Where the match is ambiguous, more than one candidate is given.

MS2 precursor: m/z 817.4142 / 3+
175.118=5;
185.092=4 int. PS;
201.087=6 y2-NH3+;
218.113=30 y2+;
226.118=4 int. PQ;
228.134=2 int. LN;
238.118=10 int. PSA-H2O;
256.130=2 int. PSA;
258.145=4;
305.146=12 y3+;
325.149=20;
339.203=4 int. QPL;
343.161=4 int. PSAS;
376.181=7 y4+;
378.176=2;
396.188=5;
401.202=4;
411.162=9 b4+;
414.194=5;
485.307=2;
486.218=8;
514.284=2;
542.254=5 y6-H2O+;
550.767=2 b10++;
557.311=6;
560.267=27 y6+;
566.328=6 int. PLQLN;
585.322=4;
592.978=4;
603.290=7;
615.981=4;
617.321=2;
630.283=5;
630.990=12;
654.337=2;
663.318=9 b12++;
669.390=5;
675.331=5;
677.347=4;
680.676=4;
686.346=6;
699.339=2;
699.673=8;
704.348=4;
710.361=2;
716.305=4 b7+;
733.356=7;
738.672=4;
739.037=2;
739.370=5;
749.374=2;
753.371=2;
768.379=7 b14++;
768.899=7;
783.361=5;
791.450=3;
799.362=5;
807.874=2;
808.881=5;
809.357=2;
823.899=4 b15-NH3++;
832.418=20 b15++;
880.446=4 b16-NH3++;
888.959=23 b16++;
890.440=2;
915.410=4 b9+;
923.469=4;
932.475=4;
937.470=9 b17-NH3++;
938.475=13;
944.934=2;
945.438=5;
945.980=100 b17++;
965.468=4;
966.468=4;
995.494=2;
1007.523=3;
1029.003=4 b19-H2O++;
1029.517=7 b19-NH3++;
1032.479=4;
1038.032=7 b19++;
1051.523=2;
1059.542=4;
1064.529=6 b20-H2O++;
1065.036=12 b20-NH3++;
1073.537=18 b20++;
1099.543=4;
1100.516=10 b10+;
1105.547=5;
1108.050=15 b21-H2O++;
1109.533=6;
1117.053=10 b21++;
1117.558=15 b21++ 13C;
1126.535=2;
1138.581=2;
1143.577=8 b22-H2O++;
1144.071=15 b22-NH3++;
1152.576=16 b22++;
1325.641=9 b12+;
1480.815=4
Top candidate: GSEHPHAAQK(+57.02)PQPLQLNPSASAQ
Confidence in the match: 0.90
Modifications: carbamidomethylation on K10 | Bond coverage: 13 of 22 | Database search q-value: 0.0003 | Residues whose order the peaks leave open: G1-H4, P5-A7, A8-Q9, P11-Q12, P13-L14, P18-S19

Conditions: Conditions of this sample: organism: Synechococcus; treatment: cyanophage infection. The protease used was trypsin. Acquisition: HCD on Q Exactive.